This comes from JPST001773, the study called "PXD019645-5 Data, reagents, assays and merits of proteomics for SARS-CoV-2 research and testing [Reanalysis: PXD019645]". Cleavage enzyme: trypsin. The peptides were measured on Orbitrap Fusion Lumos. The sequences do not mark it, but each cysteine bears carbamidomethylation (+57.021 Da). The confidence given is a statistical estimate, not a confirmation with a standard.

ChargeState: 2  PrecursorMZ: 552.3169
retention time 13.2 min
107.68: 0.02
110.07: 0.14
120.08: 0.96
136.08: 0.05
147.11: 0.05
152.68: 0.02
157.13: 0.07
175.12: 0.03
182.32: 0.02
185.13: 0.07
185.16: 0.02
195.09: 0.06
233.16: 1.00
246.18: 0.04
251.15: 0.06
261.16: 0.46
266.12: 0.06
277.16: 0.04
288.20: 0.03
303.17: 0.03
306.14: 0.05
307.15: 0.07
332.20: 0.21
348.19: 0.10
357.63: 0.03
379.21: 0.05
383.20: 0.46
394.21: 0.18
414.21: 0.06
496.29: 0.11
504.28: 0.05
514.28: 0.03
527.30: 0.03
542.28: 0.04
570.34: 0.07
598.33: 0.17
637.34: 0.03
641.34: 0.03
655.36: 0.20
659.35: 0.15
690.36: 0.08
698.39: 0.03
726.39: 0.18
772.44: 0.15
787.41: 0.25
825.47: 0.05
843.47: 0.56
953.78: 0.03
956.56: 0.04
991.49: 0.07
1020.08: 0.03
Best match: FLALYLHGAV
Confidence: 0.99
PTMs: none
Cleavages seen: 6 of 9
Observed mass: 1102.619 Da
Residues whose order the peaks leave open: H7-V10
Ions assigned: {"H immonium": 110.07, "F immonium": 120.08, "Y immonium": 136.08, "int. LA-28": 157.13, "int. LA": 185.13, "int. HG": 195.09, "a(2)": 233.16, "int. LH": 251.15, "b(2)": 261.16, "int. HGA": 266.12, "int. LY": 277.16, "b(3)": 332.20, "int. ALY": 348.19, "int. LHGA": 379.21, "y(4)": 383.20, "int. YLH": 414.21, "y(5)": 496.29, "y(6)": 659.35, "y(7)": 772.44, "y(8)": 843.47, "y(9)": 956.56}